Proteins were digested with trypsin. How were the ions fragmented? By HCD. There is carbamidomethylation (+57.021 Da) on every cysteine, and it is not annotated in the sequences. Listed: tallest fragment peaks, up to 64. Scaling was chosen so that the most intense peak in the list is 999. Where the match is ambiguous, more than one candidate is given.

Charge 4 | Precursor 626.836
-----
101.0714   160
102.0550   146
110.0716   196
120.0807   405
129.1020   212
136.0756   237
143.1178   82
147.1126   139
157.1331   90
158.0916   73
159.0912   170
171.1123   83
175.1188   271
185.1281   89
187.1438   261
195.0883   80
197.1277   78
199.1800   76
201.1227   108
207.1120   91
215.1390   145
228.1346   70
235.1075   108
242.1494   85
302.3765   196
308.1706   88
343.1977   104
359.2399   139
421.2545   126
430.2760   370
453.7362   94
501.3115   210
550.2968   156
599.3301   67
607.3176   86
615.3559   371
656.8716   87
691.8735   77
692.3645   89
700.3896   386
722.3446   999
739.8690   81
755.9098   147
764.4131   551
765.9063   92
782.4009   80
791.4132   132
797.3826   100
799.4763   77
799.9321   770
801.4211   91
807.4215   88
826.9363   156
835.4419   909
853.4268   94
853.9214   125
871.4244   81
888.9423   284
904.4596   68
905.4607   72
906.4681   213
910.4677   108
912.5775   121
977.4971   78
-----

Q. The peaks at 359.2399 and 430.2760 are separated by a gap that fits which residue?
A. The separation is 71.0361, consistent with alanine (A) at residue mass 71.0371.

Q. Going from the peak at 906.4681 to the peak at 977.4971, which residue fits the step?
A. A difference of 71.0290 is observed; it matches alanine (A), residue mass 71.0371.

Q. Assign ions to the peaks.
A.
101.0714,imm(Q)
102.0550,imm(E)
110.0716,imm(H)
143.1178,internal-GL-CO
157.1331,internal-IA-CO
158.0916,y1-NH3
171.1123,internal-GL
175.1188,y1
185.1281,internal-IA
195.0883,b2
228.1346,internal-LN
308.1706,b3
359.2399,y3
421.2545,b4
430.2760,y4
453.7362,b9(2+)
501.3115,y5
550.2968,b5
607.3176,b6
615.3559,y6
656.8716,y12(2+)
691.8735,y13-NH3(2+)
692.3645,y13-NH3(2+) iso1
700.3896,y13(2+)
722.3446,b7
764.4131,y14(2+)
791.4132,y15-NH3(2+)
799.4763,y8
799.9321,y15(2+)
826.9363,y16-NH3(2+)
835.4419,precursor(3+)
853.4268,b16(2+)
853.9214,b16(2+) iso1
888.9423,b17(2+)
906.4681,b9
977.4971,b10

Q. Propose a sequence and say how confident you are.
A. HGLLEGDIAAQSERVEALNAAALR [0.99]

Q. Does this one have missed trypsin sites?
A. 1, namely after R14.

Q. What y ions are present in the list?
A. y1, y3, y4, y5, y6, y8, y12, y13, y14 and y15.

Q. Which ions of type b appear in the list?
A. b2, b3, b4, b5, b6, b7, b9, b10, b16 and b17.